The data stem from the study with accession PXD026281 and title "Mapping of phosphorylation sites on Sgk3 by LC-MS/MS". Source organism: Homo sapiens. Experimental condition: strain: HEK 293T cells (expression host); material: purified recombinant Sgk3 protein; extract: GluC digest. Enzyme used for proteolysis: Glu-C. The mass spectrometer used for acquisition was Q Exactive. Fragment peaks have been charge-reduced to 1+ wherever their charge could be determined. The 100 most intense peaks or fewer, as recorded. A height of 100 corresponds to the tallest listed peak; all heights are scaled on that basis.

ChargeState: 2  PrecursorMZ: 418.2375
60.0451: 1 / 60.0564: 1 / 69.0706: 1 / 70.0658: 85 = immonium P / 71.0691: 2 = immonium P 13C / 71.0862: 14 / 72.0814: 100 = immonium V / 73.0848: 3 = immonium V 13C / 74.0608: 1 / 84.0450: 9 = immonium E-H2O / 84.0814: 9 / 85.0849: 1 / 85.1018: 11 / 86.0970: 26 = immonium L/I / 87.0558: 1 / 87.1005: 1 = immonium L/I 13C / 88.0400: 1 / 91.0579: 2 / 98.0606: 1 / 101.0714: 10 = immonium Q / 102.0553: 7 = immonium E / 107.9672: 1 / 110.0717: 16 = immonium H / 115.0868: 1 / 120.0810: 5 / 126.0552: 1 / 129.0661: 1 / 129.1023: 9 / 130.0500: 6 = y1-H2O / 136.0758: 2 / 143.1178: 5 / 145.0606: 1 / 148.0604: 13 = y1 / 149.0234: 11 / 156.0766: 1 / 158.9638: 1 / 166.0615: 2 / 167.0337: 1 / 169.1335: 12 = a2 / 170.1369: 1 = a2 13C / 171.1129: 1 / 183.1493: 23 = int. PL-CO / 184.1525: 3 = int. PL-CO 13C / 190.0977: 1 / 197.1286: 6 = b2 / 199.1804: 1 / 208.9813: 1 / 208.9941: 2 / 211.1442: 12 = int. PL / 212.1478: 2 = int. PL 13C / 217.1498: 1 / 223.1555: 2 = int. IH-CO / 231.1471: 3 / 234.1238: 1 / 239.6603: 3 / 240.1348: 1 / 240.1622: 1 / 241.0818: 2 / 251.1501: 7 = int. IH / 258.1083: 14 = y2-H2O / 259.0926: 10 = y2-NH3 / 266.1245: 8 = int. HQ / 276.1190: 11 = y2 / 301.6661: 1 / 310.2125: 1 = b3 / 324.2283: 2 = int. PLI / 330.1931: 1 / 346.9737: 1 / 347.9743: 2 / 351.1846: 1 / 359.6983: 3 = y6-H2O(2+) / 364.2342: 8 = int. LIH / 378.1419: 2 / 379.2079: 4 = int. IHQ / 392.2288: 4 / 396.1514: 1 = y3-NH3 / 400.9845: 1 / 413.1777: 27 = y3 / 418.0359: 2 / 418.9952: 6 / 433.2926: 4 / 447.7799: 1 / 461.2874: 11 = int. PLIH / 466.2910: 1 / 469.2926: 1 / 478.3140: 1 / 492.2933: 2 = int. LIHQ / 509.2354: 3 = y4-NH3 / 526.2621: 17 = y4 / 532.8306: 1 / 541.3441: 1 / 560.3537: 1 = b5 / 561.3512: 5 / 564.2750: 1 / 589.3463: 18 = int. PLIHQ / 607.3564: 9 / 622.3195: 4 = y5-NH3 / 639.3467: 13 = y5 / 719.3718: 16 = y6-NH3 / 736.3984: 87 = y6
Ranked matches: {"VPLIHQE": 0.99}
Formula: C38H62N10O11
Calculated monoisotopic mass: 834.4600 Da
Error: +0.6 ppm
Protein match: AH receptor-interacting protein (AIP, O00170)
Location: 179-185
Protein's organism: Homo sapiens
Measured neutral mass: 834.460 Da
Specificity: one end was not made by the enzyme